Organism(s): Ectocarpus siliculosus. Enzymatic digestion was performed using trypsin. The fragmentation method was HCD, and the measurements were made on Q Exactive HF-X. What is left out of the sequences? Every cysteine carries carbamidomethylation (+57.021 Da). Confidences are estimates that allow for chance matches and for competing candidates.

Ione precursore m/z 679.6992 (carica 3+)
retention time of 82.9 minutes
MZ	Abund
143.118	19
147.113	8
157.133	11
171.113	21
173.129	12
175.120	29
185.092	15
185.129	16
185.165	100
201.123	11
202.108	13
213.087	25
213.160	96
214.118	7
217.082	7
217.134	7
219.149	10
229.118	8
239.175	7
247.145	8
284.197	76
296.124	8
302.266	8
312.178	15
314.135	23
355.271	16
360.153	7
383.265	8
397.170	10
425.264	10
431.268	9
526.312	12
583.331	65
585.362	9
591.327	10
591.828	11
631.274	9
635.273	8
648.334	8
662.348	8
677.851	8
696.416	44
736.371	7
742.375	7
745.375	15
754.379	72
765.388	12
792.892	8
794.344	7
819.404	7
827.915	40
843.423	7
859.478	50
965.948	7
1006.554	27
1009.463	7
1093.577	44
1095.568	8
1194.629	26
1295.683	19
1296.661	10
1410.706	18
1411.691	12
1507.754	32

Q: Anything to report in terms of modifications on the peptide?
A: No reportable modification.

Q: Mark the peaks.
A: 175.12 -> y1 +R, 312.18 -> y2 +H, 425.26 -> y3 +I, 526.31 -> y4 +T, 583.33 -> y5 +G, 696.42 -> y6 +L, 859.48 -> y7 +Y, 1006.55 -> y8 +F, 1093.58 -> y9 +S, 1194.63 -> y10 +T, 1295.68 -> y11 +T, 648.33 -> y11(2+), 1410.71 -> y12 +D, 1507.75 -> y13 +P, 754.38 -> y13(2+), 827.92 -> y14(2+) +F, 213.16 -> b2 +VL, 284.20 -> b3 +A, 383.27 -> b4 +V, 745.38 -> y13-H2O(2+), 819.40 -> y14-NH3(2+), 185.17 -> a2, 355.27 -> a4, 143.12 -> internal-AV-CO, 157.13 -> internal-LA-CO, 171.11 -> internal-AV, 185.09 -> internal-PD-CO, 185.13 -> internal-LA, 213.09 -> internal-PD, 217.08 -> internal-DT, 219.15 -> internal-VF-CO, 247.15 -> internal-VF, 296.12 -> internal-PDT-H2O, 314.14 -> internal-PDT, 360.15 -> internal-FPD, 431.27 -> internal-LAVF

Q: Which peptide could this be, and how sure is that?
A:
  VLAVFPDTTSFYLGTIHR (confidence 99%)

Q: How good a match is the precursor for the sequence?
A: The error is +1.3 ppm, given a calculated m/z of 679.6983.

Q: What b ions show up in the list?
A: b2, b3 and b4.

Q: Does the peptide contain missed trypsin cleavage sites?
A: No missed sites.

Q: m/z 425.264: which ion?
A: m/z 425.264 corresponds to y3, i.e. the last 3 residues (IHR), charge 1+.